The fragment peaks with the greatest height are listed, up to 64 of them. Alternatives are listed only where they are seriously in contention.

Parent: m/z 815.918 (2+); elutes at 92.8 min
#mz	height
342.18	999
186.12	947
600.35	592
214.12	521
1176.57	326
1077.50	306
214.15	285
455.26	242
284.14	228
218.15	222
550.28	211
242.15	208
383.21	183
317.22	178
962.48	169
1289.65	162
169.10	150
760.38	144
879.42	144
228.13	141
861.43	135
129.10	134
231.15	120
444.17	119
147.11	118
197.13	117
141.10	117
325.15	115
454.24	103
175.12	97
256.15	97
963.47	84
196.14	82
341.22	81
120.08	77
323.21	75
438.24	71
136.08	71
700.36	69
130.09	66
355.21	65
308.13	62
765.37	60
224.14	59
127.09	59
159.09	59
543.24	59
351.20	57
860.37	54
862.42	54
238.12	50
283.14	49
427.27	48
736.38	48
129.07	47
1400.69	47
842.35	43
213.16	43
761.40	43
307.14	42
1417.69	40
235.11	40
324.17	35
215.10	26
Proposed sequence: NVQIVDTTC[Carbamidomethyl]PWVAK
Conf.: 0.99
Runners-up: none
Modifications: carbamidomethylation on C9
Molecular formula: C72H115N19O22S
Share of listed intensity explained: 76%
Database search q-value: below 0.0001
Observed mass: 1629.821 Da
Peak labels:
129.10 → y1-H2O
130.09 → y1-NH3
147.11 → y1
159.09 → imm(W)
186.12 → a2
213.16 → IV internal
214.12 → b2
214.15 → QI-CO internal
215.10 → VD internal
218.15 → y2
228.13 → VQ internal
242.15 → QI internal
284.14 → PW internal
317.22 → y3
324.17 → b3-H2O
325.15 → b3-NH3
341.22 → VQI internal
342.18 → b3
383.21 → PWV internal
427.27 → a4
438.24 → b4-NH3
444.17 → C[Carbamidomethyl]PW internal
454.24 → PWVA internal
455.26 → b4
543.24 → C[Carbamidomethyl]PWV internal
600.35 → y5
700.36 → y12-H2O^2
760.38 → y6
861.43 → y7
962.48 → y8
1077.50 → y9
1176.57 → y10
1289.65 → y11
1400.69 → y12-NH3

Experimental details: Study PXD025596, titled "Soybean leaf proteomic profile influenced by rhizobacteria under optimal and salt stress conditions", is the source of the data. The sample originates from Glycine max. Conditions of this sample: material: leaf; setting: growth chamber, vermiculite; time: 28 days after planting. Proteolysis was carried out with trypsin. Analysis was carried out on Q Exactive HF.